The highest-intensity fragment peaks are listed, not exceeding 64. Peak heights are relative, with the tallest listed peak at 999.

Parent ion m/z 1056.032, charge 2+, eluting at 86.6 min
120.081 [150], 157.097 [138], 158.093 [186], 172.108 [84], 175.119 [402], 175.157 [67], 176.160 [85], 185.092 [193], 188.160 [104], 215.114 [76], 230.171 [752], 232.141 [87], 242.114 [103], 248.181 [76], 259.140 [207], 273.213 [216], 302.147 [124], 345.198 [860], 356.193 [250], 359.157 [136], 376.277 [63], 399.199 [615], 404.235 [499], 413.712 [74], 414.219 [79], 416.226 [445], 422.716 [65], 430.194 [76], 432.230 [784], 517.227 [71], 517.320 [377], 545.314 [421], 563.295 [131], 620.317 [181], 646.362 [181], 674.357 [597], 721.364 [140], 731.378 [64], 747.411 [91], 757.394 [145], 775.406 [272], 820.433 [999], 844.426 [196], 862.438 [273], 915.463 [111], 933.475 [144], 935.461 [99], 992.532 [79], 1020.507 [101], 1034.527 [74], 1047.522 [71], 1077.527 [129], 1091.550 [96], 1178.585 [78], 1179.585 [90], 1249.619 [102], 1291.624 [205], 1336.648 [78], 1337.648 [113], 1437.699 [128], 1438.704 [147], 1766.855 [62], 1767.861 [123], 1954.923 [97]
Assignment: [+229.1629]-DSLETSASGVDVTGFPSGR (0.99)
Modified residues: a TMT 6/10/11-plex tag on the N-terminus
Elemental formula: C86[13C]4H144N23[15N]O34
Bonds covered: 17 of 18
Precursor neutral mass: 2110.049 Da
Labelled peaks: y1+ = 175.119 | y2+ = 232.141 | y4+ = 416.226 | y5+ = 563.295 | y6+ = 620.317 | y7+ = 721.364 | y8+ = 820.433 | y9+ = 935.461 | y10+ = 1034.527 | y11+ = 1091.550 | y12+ = 1178.585 | y13+ = 1249.619 | y14+ = 1336.648 | y15+ = 1437.699 | y18+ = 1766.855 | b1+ = 345.198 | b2+ = 432.230 | b3+ = 545.314 | b4+ = 674.357 | b5+ = 775.406 | b6+ = 862.438 | b7+ = 933.475 | b8+ = 1020.507 | b9+ = 1077.527 | b11+ = 1291.624 | y1-NH3+ = 158.093 | y2-NH3+ = 215.114 | y3-NH3+ = 302.147 | y4-NH3+ = 399.199 | b2-H2O+ = 414.219 | b5-H2O+ = 757.394 | b6-H2O+ = 844.426 | b7-H2O+ = 915.463 | a2+ = 404.235 | a3+ = 517.320 | a4+ = 646.362 | a5+ = 747.411 | precursor-NH3++ = 1047.522 | GV internal = 157.097 | PS internal = 185.092 | PSG internal = 242.114 | SGVD internal = 359.157 | F immonium = 120.081 | intact tag = 230.171 | y12+ M+1 = 1179.585 | y14+ M+1 = 1337.648 | y15+ M+1 = 1438.704 | y18+ M+1 = 1767.861

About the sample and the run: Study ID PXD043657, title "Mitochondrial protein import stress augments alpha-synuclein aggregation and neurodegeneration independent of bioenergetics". Species: Mus musculus. Recorded for this sample: material: spinal cord, Triton X-100 insoluble fraction; extract: 0.5% Triton X-100 insoluble fraction. Peptides were produced with trypsin as the protease. Measurements were performed with Orbitrap Fusion Lumos as the instrument.